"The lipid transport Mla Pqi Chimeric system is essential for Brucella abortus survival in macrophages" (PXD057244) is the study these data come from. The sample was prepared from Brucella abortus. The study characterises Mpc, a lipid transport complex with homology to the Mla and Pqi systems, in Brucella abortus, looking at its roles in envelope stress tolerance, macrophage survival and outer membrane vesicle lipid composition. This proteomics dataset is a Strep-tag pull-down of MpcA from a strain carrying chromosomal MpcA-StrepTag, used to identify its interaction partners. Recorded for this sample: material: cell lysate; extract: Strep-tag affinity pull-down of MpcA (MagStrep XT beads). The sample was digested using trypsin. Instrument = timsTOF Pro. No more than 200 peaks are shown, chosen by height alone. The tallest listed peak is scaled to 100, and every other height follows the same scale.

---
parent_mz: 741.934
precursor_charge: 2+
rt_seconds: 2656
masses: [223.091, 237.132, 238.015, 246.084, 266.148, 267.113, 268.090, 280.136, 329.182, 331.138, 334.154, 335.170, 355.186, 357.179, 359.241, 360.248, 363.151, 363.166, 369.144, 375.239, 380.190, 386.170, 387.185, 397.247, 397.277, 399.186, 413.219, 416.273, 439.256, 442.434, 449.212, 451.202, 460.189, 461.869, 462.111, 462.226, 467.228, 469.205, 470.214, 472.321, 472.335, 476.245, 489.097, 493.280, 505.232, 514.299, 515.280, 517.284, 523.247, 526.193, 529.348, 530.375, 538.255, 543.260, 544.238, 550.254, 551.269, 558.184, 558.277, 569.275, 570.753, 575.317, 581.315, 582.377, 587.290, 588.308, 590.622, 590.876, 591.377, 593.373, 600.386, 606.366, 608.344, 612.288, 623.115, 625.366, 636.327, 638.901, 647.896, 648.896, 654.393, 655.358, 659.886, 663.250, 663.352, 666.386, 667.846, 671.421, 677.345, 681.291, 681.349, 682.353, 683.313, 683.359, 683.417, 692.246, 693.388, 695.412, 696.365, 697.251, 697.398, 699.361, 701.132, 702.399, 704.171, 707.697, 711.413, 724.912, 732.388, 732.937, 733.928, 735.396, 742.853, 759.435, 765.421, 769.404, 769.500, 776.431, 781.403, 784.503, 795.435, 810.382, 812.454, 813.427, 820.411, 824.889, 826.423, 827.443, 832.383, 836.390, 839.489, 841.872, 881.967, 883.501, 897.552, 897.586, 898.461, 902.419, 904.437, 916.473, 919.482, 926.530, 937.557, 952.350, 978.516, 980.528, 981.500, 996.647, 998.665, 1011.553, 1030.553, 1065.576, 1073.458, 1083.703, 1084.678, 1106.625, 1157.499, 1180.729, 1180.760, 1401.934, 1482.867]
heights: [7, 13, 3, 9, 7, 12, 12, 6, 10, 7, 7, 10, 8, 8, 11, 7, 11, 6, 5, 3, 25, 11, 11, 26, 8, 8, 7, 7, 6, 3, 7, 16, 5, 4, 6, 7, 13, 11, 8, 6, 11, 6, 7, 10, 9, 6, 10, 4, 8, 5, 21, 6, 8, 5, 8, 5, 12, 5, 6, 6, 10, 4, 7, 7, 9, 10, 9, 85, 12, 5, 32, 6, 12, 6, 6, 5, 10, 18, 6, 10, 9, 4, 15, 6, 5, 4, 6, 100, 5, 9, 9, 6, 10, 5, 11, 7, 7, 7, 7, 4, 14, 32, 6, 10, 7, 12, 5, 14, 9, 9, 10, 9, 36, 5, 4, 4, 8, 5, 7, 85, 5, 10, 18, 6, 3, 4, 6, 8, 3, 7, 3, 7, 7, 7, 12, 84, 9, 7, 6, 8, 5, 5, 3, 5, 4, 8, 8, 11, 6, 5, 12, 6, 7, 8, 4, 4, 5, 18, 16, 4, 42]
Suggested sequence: TSNPSVLIAAGLLAR
Match confidence: confident, 99%
Other possibilities: none
Modified residues: none | Formula: C65H115N19O20 | Theoretical neutral mass: 1481.8566 Da | Backbone bonds with an ion: 11 of 14 | Organism: Brucella abortus | Precursor neutral mass: 1481.853 Da | Specificity: one end was not made by the enzyme | Order taken from the database: T1-S2, L13-R15
Fragment ions:
y_3 359.241
y_4 472.321
y_5 529.348
y_6 600.386
y_7 671.421
y_8 784.503
y_9 897.586
y_10 996.647
y_11 1083.703
y_12 1180.729
y_12(2+) 590.876
y_13(2+) 647.896
b_7 699.361
b_8 812.454
b_9 883.501
b_11 1011.553
y_7-NH3 654.393
y_13-H2O(2+) 638.901
b_5-H2O 469.205
b_7-H2O 681.349
b_8-NH3 795.435
b_12-H2O 1106.625
parent-H2O(2+) 732.937
parent 1482.867
int(SNPS) 386.170
int(PSVL) 397.247
y_12(2+)+i 591.377
b_7-H2O+i 682.353
b_7-H2O+2i 683.359